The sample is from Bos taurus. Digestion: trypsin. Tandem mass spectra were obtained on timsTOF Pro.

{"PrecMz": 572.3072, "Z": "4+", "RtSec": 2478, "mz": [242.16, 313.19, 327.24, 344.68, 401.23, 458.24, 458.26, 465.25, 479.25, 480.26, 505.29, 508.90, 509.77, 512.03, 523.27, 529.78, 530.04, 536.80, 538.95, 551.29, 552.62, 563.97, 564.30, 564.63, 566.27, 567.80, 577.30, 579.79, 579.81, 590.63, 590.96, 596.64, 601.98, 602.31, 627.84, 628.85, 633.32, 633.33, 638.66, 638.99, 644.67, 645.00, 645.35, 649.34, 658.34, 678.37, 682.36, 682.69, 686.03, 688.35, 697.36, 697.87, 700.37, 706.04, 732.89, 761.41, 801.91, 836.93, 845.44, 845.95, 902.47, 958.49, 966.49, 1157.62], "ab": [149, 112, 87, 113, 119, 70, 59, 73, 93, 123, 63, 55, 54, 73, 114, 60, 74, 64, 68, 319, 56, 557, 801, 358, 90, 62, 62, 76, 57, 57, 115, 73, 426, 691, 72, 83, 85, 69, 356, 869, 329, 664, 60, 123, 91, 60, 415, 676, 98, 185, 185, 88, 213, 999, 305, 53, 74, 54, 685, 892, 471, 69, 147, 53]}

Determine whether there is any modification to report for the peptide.
No, none to report.

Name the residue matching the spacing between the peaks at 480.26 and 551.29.
A residue mass of 71.04, that of alanine (A), matches the observed gap of 71.03.

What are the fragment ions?
y4	480.26
y5 +A	551.29
y6 +H	688.35
y6++	344.68
y7++ +L	401.23
y8++ +N	458.24
y10 +IE	1157.62
y11++ +V	628.85
y12++ +H	697.36
y12+++	465.25
y13++ +A	732.89
y15++ +PQ	845.44
y15+++	563.97
y16++ +N	902.47
y16+++	601.98
y17++ +Q	966.49
y17+++	644.67
y18+++ +L	682.36
y19+++ +A	706.04
y19++++	529.78
y15-NH3++	836.93
parent-H2O++++	567.80
int ALQ	313.19
y15+++ isotope	564.30
y16+++ isotope	602.31
y17+++ isotope	645.00
y18+++ isotope	682.69
y15++ isotope	845.95

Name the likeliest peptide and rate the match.
AVALQNPQAHVIENLHAAAYR (prob. 99%)